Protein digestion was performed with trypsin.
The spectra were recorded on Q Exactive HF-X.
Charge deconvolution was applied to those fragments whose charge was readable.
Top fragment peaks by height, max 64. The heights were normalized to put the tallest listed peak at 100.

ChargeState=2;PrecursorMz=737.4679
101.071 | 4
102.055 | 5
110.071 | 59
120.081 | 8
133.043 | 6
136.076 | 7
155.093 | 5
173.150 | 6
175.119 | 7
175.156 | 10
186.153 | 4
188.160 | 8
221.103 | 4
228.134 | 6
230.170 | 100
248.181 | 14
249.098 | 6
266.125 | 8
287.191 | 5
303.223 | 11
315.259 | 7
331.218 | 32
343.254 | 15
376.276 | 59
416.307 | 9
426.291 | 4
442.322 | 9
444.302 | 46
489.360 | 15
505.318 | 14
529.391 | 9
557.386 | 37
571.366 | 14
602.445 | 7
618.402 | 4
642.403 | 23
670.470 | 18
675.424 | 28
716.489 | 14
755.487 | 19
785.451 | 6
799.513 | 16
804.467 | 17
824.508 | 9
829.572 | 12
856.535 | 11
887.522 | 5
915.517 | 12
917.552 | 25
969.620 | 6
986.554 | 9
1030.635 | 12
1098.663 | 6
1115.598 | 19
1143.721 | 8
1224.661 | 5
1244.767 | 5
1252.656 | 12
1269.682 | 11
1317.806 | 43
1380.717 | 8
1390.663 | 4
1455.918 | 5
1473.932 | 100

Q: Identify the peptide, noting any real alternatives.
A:
#1 [TMT6plex]-TLILEGLEK[TMT6plex] (99%)

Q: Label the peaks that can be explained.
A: y1 376.276, y2 505.318, y3 618.402, y4 675.424, y5 804.467, y6 917.552, y7 1030.635, y8 1143.721, b1 331.218, b2 444.302, b3 557.386, b4 670.470, b5 799.513, b6 856.535, b7 969.620, b8 1098.663, b2-H2O 426.291, a1 303.223, a2 416.307, a3 529.391, p 1473.932, imm E 102.055, tag ion 230.170

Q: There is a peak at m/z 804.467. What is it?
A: At m/z 804.467 the ion is y5, which denotes the last 5 residues (EGLEK), charge 1+.

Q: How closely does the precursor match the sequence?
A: Theoretical m/z = 737.4683, thus error = -0.5 ppm.

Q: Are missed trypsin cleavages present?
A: No.

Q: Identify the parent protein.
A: von Willebrand factor A domain-containing protein 8 (VWA8, A3KMH1), residues 172 to 180.